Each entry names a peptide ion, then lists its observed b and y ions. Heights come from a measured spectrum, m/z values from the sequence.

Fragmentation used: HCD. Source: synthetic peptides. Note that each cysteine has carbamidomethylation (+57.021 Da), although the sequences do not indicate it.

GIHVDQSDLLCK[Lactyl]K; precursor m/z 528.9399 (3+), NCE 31
(147.113,9999)[y_1] (852.385,2495)[b_8] (347.229,2286)[y_2] (369.182,1943)[b_7^2] (308.172,1929)[b_3]
(522.267,1313)[b_5] (965.469,1111)[b_9] (171.113,827)[b_2] (707.853,789)[y_11^2] (650.326,788)[b_6]
(426.696,448)[b_8^2] (407.240,406)[b_4] (424.731,313)[y_6^2] (261.637,237)[b_5^2] (737.358,151)[b_7]
(589.790,124)[y_9^2] (733.428,99)[y_5] (507.260,35)[y_3]

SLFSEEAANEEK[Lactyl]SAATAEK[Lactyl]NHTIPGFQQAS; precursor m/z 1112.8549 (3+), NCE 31
(734.347,9999)[y_7] (201.123,1402)[b_2] (305.146,1048)[y_3] (348.192,871)[b_3] (433.204,710)[y_4]
(764.346,654)[b_7] (106.050,583)[y_1] (1078.469,532)[b_10] (835.383,365)[b_8] (177.087,321)[y_2]
(1636.734,320)[b_15] (1207.511,286)[b_11] (435.224,276)[b_4] (1528.739,275)[y_13] (564.266,258)[b_5]
(1700.824,238)[y_15] (693.309,233)[b_6] (1322.628,232)[y_24^2] (1565.697,207)[b_14] (764.873,186)[y_13^2]
(1085.537,180)[y_10] (1245.567,160)[b_22^2] (1399.696,156)[y_12] (847.431,148)[y_8] (965.469,134)[y_18^2]
(869.394,132)[b_16^2] (1771.861,115)[y_16] (904.913,97)[b_17^2] (543.272,61)[y_10^2] (580.273,53)[y_5]
(1516.710,40)[b_27^2] (1407.627,39)[b_12] (1069.492,37)[b_19^2] (700.352,32)[y_12^2] (1302.109,32)[b_23^2]
(850.916,21)[y_15^2] (637.294,17)[y_6] (704.317,11)[b_12^2]

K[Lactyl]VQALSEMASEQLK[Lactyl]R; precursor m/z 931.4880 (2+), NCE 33
(428.250,9999)[b_3] (1250.604,8676)[y_10] (175.119,7367)[y_1] (1562.784,4814)[y_13] (1363.689,4304)[y_11]
(1034.530,4257)[y_8] (300.192,4060)[b_2] (499.287,3274)[b_4] (1434.726,2785)[y_12] (559.282,2724)[b_10^2]
(903.489,2307)[y_7] (1163.573,2108)[y_9] (832.452,1952)[y_6] (480.247,1483)[b_8^2] (375.235,1371)[y_2]
(745.420,1081)[y_5] (612.372,799)[b_5]